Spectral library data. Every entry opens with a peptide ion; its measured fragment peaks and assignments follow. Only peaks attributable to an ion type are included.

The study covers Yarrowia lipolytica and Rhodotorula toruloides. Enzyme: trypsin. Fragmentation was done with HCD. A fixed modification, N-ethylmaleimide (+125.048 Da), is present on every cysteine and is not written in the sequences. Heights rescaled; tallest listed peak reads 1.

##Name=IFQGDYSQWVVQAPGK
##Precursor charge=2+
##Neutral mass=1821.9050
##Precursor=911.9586
|mass/charge|RA|Ion|
|---|---|---|
|120.080|0.135|imm. F|
|129.102|0.026|y1-H2O|
|130.085|0.019|y1-NH3|
|136.075|0.059|imm. Y|
|147.112|0.038|y1|
|186.087|0.027|internal QG|
|204.134|0.083|y2|
|228.134|0.020|internal VQ|
|233.164|0.283|a2|
|261.159|0.174|b2|
|276.134|0.133|internal FQ|
|283.176|0.061|y3-H2O|
|301.114|0.080|internal QGD|
|301.187|1.000|y3|
|333.154|0.019|internal FQG|
|354.215|0.029|y4-H2O|
|372.224|0.484|y4|
|389.218|0.112|b3|
|448.183|0.054|internal FQGD|
|464.177|0.029|internal QGDY|
|483.256|0.102|y5-NH3|
|500.282|0.296|y5|
|543.255|0.023|b5-H2O|
|561.270|0.056|b5|
|599.351|0.408|y6|
|696.335|0.034|a6|
|698.419|0.216|y7|
|706.317|0.019|b6-H2O|
|724.329|0.050|b6|
|772.879|0.221|y14-H2O++|
|781.883|0.137|y14++|
|846.901|0.023|y15-NH3++|
|855.417|0.057|y15++|
|884.498|0.298|y8|
|902.952|0.025|parent-H2O++|
|903.441|0.023|parent-NH3++|
|921.416|0.025|b8-H2O|
|939.420|0.054|b8|
|995.535|0.038|y9-NH3|
|1012.555|0.119|y9|
|1082.561|0.019|y10-NH3|
|1099.587|0.373|y10|
|1107.480|0.027|b9-H2O|
|1125.493|0.088|b9|
|1206.557|0.026|b10-H2O|
|1224.568|0.126|b10|
|1323.635|0.064|b11|
|1377.679|0.113|y12|
|1434.698|0.576|y13|
|1451.683|0.039|b12|
|1522.734|0.067|b13|
|1545.730|0.090|y14-NH3|
|1562.754|0.113|y14|
Certainty: 0.99

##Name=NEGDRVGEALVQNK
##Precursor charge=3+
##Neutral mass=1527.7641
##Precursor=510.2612
|mass/charge|RA|Ion|
|---|---|---|
|129.101|0.113|y1-H2O|
|147.112|0.058|y1|
|157.132|0.033|internal AL-CO|
|185.127|0.042|internal AL|
|216.097|0.159|a2|
|226.081|0.084|b2-H2O|
|228.134|0.026|internal VQ|
|244.092|0.089|b2|
|261.155|0.123|y2|
|301.186|0.036|y5++|
|371.203|0.047|y3-H2O|
|372.188|0.058|y3-NH3|
|389.214|0.105|y3|
|488.282|0.242|y4|
|504.256|0.041|parent-H2O+++|
|557.323|0.046|y10++|
|601.366|0.153|y5|
|614.831|0.066|y11++|
|643.346|1.000|y12++|
|672.400|0.099|y6|
|698.864|0.063|y13-H2O++|
|707.868|0.189|y13++|
|840.341|0.053|b8-NH3|
|857.379|0.039|b8|
|858.459|0.029|y8|
|911.384|0.027|b9-NH3|
|928.419|0.043|b9|
Certainty: 0.99

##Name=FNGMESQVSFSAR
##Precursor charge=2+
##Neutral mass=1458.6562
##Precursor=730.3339
|mass/charge|RA|Ion|
|---|---|---|
|120.080|0.595|imm. F|
|175.118|0.416|y1|
|262.117|0.210|b2|
|319.139|0.332|b3|
|333.185|0.214|y3|
|567.289|0.638|y5|
|666.359|0.314|y6|
|721.328|0.369|parent-H2O++|
|794.413|0.355|y7|
|881.447|1.000|y8|
|1010.487|0.919|y9|
|1198.561|0.800|y11|
Certainty: 0.99

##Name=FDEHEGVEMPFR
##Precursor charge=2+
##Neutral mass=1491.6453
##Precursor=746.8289
|mass/charge|RA|Ion|
|---|---|---|
|110.070|0.424|imm. H|
|419.240|0.215|y3|
|550.283|0.220|y4|
|551.253|0.298|y9++|
|615.785|0.244|y10++|
|658.254|0.168|b5|
|673.290|0.105|y11++|
|679.328|0.248|y5|
|737.820|0.188|parent-H2O++|
|835.418|1.000|y7|
|943.385|0.111|b8|
|964.458|0.927|y8|
|1074.408|0.130|b9|
Certainty: 0.99

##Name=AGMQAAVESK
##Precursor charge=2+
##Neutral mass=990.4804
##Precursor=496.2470
|mass/charge|RA|Ion|
|---|---|---|
|129.066|0.048|b2|
|129.102|0.043|y1-H2O|
|130.086|0.020|y1-NH3|
|147.112|0.055|y1|
|161.074|0.070|internal GM-CO|
|171.114|0.012|internal AV|
|189.069|0.058|internal GM|
|200.103|0.039|internal QA|
|216.134|0.033|y2-H2O|
|232.111|0.012|a3|
|234.145|0.306|y2|
|242.150|0.020|internal AAV|
|260.106|0.265|b3|
|267.149|0.015|y5++|
|271.141|0.016|internal QAA|
|317.128|0.068|internal GMQ|
|331.144|0.033|internal MQA|
|345.176|0.128|y3-H2O|
|357.693|0.169|y7-H2O++|
|358.183|0.016|y7-NH3++|
|360.171|0.018|a4|
|363.187|0.206|y3|
|366.698|0.092|y7++|
|370.209|0.012|internal QAAV|
|371.142|0.021|b4-NH3|
|371.193|0.014|internal AAVE|
|388.165|0.115|b4|
|402.178|0.021|internal MQAA|
|423.705|0.087|y8-NH3++|
|431.206|0.012|a5|
|432.218|0.234|y8++|
|441.194|0.012|b5-H2O|
|442.176|0.024|b5-NH3|
|452.214|0.015|y9-NH3++|
|459.202|0.073|b5|
|460.730|0.027|y9++|
|462.255|0.175|y4|
|487.241|0.053|parent-H2O++|
|515.285|0.012|y5-H2O|
|530.238|0.032|b6|
|533.293|0.436|y5|
|604.329|1.000|y6|
|611.302|0.011|b7-H2O|
|629.309|0.026|b7|
|714.377|0.082|y7-H2O|
|715.361|0.355|y7-NH3|
|732.387|0.625|y7|
|758.355|0.013|b8|
|863.429|0.131|y8|
|903.417|0.038|y9-NH3|
|920.449|0.167|y9|
Certainty: 0.99